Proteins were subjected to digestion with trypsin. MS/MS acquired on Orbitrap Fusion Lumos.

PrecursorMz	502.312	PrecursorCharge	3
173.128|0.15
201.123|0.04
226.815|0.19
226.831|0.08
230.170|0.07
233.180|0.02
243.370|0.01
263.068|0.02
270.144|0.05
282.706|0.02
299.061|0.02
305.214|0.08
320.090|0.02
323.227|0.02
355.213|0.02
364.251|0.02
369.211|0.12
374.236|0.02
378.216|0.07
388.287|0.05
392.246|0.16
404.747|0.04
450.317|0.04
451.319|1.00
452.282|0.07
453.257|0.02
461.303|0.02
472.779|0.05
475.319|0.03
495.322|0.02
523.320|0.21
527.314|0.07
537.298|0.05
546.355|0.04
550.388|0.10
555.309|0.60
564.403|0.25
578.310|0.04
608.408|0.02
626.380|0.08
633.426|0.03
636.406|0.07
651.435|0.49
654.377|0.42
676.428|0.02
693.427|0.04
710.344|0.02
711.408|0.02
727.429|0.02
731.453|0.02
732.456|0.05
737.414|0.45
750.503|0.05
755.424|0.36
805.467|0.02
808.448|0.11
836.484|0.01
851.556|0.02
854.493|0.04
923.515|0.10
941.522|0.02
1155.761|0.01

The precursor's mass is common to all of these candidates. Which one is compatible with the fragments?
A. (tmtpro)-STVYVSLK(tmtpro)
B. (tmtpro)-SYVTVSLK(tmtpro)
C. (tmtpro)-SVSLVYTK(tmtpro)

B, i.e. (tmtpro)-SYVTVSLK(tmtpro). Number of matched b and y ions: 9 for A, 12 for B and 2 for C.

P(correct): 99%
Ions assigned:
  451.319 y1
  564.403 y2
  282.706 y2(2+)
  651.435 y3
  750.503 y4
  851.556 y5
  392.246 b1
  555.309 b2
  654.377 b3
  755.424 b4
  854.493 b5
  941.522 b6
  633.426 y3-H2O
  537.298 b2-H2O
  737.414 b4-H2O
  836.484 b5-H2O
  923.515 b6-H2O
  364.251 a1
  527.314 a2
  626.380 a3
  727.429 a4
  173.128 VT-CO internal
  201.123 VT internal
  305.214 intact tag